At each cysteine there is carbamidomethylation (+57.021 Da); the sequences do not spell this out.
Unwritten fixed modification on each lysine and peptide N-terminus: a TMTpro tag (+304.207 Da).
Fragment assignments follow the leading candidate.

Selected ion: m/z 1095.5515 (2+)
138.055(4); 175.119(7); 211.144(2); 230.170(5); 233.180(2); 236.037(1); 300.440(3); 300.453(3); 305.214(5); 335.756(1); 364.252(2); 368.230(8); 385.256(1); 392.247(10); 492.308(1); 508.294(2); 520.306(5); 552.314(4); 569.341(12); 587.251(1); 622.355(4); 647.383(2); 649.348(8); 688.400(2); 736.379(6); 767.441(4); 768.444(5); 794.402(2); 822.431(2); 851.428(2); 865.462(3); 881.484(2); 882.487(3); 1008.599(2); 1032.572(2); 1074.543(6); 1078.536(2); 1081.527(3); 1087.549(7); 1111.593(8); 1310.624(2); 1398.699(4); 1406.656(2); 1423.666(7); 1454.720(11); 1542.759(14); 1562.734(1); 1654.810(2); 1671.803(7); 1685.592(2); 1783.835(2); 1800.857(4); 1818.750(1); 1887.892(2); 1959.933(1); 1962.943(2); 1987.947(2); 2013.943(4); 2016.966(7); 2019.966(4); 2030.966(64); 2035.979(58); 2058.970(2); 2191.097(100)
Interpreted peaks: 569.341 [y(5)], 1454.720 [y(15)], 392.247 [b(1)], 368.230 [y(3)-NH3], 649.348 [b(3)], 175.119 [y(1)], 1423.666 [b(12)], 736.379 [b(4)], 520.306 [b(2)], 305.214 [whole tag], 767.441 [y(7)], 552.314 [y(5)-NH3], 364.252 [a(1)], 881.484 [y(8)], 385.256 [y(3)], 492.308 [a(2)]
Sequence: SQESGGTESAANPTPSPIR
Confidence: confident, 99%
Formula: C84[13C]7H149N25[15N]2O35; Calculated monoisotopic mass: 2189.0885 Da; Share of listed intensity explained: 21%; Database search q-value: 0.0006; Protein match: G protein-regulated inducer of neurite outgrowth 3 (GPRIN3, Q6ZVF9); Taxon: Homo sapiens; Neutral mass: 2189.088 Da; Order not fixed by the main ion series: G5-A11, P13-T14, P15-S16, P17-I18

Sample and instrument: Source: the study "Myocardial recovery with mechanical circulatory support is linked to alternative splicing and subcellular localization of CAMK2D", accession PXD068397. Species of origin: Homo sapiens. The protein sample was treated with trypsin for digestion. The spectra were recorded on Q Exactive HF-X. These are deconvoluted peaks, so an ion of higher charge, the precursor included, can appear at its 1+ m/z.